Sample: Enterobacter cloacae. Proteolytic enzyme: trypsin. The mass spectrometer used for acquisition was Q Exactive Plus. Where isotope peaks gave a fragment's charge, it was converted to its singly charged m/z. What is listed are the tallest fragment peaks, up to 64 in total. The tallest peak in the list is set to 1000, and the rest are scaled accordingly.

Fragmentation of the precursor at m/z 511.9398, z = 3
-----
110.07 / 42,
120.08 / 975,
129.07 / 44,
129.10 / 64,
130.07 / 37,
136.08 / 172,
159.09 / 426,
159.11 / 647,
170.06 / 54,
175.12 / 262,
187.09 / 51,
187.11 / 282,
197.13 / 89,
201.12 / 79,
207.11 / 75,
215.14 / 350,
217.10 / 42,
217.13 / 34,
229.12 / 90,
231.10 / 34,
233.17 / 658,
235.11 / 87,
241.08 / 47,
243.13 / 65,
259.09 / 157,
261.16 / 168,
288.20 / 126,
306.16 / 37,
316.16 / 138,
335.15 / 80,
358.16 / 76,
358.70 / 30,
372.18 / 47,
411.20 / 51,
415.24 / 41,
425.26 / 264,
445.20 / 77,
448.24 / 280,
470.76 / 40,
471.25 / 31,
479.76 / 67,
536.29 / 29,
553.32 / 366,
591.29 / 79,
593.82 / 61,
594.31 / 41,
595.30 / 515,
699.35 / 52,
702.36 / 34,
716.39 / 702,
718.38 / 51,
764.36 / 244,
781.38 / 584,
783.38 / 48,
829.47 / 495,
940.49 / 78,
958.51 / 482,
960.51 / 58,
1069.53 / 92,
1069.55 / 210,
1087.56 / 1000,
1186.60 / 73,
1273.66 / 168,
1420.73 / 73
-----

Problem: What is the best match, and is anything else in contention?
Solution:
  IFSVEELYQHLR - 0.99

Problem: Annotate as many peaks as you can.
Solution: immonium H at 110.07, immonium F at 120.08, immonium Y at 136.08, internal SV-CO at 159.11, y1 at 175.12, internal SV at 187.11, internal VE-CO at 201.12, internal FS-CO at 207.11, internal EL-CO at 215.14, internal FS-H2O at 217.10, internal VE at 229.12, internal EE-CO at 231.10, a2 at 233.17, internal FS at 235.11, internal EE-H2O at 241.08, internal EL at 243.13, internal EE at 259.09, b2 at 261.16, y2 at 288.20, internal VEE at 358.16, y5^2 at 358.70, internal EEL at 372.18, y6^2 at 415.24, y3 at 425.26, internal SVEE at 445.20, y7-H2O^2 at 470.76, y7-NH3^2 at 471.25, y7^2 at 479.76, y4 at 553.32, y9^2 at 593.82, y5-NH3 at 699.35, y5 at 716.39, y6 at 829.47, y7 at 958.51, y8-H2O at 1069.55, y8 at 1087.56, y10 at 1273.66, y11 at 1420.73

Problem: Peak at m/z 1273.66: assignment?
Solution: The peak at m/z 1273.66 comes from y10, that is, the last 10 residues (SVEELYQHLR), charge 1+.

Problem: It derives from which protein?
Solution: Deoxyguanosinetriphosphate triphosphohydrolase (dgt, A0A7H8UC24), residues 285 to 296.

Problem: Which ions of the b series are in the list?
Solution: b2.